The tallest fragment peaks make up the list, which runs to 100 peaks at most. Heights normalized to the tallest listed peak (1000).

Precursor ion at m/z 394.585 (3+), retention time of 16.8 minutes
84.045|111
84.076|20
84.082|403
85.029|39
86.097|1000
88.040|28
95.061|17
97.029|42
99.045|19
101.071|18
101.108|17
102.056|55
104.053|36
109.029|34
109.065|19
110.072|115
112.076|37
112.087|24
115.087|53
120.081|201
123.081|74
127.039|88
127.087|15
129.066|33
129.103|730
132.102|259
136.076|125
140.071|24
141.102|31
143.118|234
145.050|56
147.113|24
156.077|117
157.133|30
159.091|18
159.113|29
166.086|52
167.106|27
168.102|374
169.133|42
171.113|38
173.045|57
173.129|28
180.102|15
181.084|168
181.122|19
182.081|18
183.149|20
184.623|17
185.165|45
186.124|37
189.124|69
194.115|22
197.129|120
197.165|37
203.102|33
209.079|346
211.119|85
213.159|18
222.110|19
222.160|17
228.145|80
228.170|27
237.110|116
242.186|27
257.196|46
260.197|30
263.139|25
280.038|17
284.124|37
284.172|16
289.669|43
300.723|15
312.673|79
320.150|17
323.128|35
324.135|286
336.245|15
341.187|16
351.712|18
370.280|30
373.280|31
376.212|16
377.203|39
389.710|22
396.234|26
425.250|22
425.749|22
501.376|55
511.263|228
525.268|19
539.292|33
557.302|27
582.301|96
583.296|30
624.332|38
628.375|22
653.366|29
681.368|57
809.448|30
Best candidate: ARPADAVKKLL
Assignment confidence: 98%
Other candidates: -
Mods: none
Chemical formula: C53H96N16O14
Share of listed intensity explained: 33%
Backbone bonds with an ion: 7 of 10
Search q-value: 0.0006
Neutral mass: 1180.733 Da
Order taken from the database: A1-R2, P3-A4, K9-L10
Assignments: 132.102 -> y1; 373.280 -> y3; 501.376 -> y4; 300.723 -> y5++; 336.245 -> y6++; 228.145 -> b2; 396.234 -> b4; 511.263 -> b5; 582.301 -> b6; 681.368 -> b7; 341.187 -> b7++; 809.448 -> b8; 211.119 -> b2-NH3; 284.124 -> internal-PAD; 370.280 -> internal-KKL; 84.082 -> imm K-NH3; 86.097 -> imm L/I; 88.040 -> imm D; 101.108 -> imm K; 112.087 -> imm R-NH3

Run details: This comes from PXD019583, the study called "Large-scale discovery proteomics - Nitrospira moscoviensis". Species: Nitrospira moscoviensis. Sample conditions: strain: M-1; genome: NZ_CP011801.1; material: cells; medium: NOB mineral salts medium with nitrite; setting: membrane bioreactor, steady state; extract: membrane protein fraction (DDM solubilised). Digestion protease: chymotrypsin. Which instrument? Q Exactive.